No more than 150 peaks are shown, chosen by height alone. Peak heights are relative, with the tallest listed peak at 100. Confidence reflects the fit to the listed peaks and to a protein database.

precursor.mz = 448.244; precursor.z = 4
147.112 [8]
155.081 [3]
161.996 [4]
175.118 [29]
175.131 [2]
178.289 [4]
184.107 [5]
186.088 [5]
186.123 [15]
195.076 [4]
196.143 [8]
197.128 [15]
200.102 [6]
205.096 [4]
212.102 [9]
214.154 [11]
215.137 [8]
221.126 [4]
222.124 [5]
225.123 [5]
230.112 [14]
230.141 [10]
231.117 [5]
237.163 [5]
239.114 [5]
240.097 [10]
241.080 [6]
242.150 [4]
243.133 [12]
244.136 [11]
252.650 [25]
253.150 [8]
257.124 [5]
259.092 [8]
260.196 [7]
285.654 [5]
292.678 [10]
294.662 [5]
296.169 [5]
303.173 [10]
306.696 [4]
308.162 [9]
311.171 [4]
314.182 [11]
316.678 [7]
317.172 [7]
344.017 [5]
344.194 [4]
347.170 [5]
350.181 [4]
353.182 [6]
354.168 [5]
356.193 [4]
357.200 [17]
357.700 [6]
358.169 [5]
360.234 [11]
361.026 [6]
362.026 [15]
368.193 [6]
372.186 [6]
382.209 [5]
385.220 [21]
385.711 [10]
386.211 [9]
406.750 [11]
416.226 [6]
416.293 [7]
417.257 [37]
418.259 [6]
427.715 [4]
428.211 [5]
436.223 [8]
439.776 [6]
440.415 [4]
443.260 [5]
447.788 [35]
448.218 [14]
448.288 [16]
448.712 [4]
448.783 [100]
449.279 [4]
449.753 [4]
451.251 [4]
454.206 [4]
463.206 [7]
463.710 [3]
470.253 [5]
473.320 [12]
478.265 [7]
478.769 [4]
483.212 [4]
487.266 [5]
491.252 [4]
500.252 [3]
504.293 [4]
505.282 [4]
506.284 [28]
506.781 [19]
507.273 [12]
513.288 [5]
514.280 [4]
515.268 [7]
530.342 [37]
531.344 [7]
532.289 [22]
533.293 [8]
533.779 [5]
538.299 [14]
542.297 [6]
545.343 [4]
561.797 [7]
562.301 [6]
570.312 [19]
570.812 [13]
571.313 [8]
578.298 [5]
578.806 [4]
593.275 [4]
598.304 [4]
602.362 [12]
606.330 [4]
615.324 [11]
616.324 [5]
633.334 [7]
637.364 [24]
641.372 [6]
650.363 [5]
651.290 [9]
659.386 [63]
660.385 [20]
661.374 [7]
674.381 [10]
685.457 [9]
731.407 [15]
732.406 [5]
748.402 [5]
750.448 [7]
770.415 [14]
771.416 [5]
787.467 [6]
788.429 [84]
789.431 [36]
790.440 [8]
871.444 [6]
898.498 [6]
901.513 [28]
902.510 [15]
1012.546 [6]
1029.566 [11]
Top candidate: GKQAFTQQIEELK(gg)R
Probability correct: 99%
Alternative assignments: -
Mods: a diglycine remnant of ubiquitin on K13
Calculated mass: 1788.9482 Da
Bond coverage: 12 of 13
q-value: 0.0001
Annotation:
y1 175.118
b4-H2O++ 184.107
b2 186.123
int(QA) 200.102
int(TQ-H2O) 212.102
int(QI-CO) 214.154
int(IE-CO) 215.137
int(IE-H2O) 225.123
int(TQ) 230.112
int(TQ) iso1 231.117
int(EE-H2O) 241.080
int(QI) 242.150
int(IE) 243.133
int(QQ) 257.124
int(EE) 259.092
b3-H2O 296.169
b6-H2O++ 308.162
b3 314.182
b6++ 317.172
int(QAF) 347.170
int(TQQ) 358.169
b4-NH3 368.193
b4 385.220
y5-H2O++ 385.711
y5-H2O++ iso1 386.211
y2 417.257
y2 iso1 418.259
b8-H2O++ 436.223
int(QAFT) 448.218
y6++ 451.251
a5 504.293
y7-H2O++ 506.284
y7-H2O++ iso1 506.781
b5-H2O 514.280
b5-NH3 515.268
y3 530.342
y3 iso1 531.344
b5 532.289
b5 iso1 533.293
y8-H2O++ 570.312
y8-H2O++ iso1 570.812
y8-H2O++ iso2 571.313
b6-H2O 615.324
b6-H2O iso1 616.324
b6 633.334
y4-H2O 641.372
y4 659.386
y4 iso1 660.385
y5-H2O 770.415
y5-H2O iso1 771.416
y5 788.429
y5 iso1 789.431
y5 iso2 790.440
b8-H2O 871.444
y6 901.513
y6 iso1 902.510
y7-NH3 1012.546
y7 1029.566

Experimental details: Sample source (organism): Mus musculus. The study asks whether the muscle-specific E3 ubiquitin ligase MuRF1 is required for muscle wasting caused by pancreatic cancer. Wild-type and MuRF1 knockout mice received orthotopic KPC pancreatic tumor cells or saline (sham), and tibialis anterior muscles were collected over tumor progression. This dataset covers the ubiquitinome, measured on pooled muscle samples per group. Sample conditions: material: tibialis anterior muscle (pooled); extract: diGly (K-ε-GG) ubiquitin remnant peptide enrichment. The proteins had been digested by trypsin. Acquisition: HCD on Orbitrap Fusion Lumos.